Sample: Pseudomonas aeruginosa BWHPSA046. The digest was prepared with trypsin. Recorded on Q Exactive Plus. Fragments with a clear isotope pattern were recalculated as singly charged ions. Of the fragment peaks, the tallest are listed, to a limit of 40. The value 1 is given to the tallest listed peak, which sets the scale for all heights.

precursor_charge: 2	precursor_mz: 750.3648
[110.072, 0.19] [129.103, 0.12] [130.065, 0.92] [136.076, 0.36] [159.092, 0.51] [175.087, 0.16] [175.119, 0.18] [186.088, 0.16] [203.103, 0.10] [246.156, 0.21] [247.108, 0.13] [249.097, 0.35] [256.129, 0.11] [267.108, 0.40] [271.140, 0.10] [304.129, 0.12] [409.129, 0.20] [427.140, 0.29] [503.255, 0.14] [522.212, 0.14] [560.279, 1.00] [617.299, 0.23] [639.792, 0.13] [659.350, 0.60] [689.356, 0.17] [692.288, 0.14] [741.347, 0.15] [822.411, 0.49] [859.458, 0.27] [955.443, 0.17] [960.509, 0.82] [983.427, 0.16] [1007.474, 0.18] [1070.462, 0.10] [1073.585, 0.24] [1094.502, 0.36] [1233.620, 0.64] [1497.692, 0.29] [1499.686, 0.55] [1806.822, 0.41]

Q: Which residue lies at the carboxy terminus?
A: Arginine (R)

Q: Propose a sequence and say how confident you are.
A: EHC[Carbamidomethyl]ITGITANVER (0.99)

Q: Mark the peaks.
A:
| m/z | ion |
|---|---|
| 175.119 | y(1) |
| 689.356 | y(6) |
| 859.458 | y(8) |
| 960.509 | y(9) |
| 1073.585 | y(10) |
| 1233.620 | y(11) |
| 267.108 | b(2) |
| 427.140 | b(3) |
| 249.097 | b(2)-H2O |
| 409.129 | b(3)-H2O |
| 522.212 | b(4)-H2O |
| 110.072 | imm H |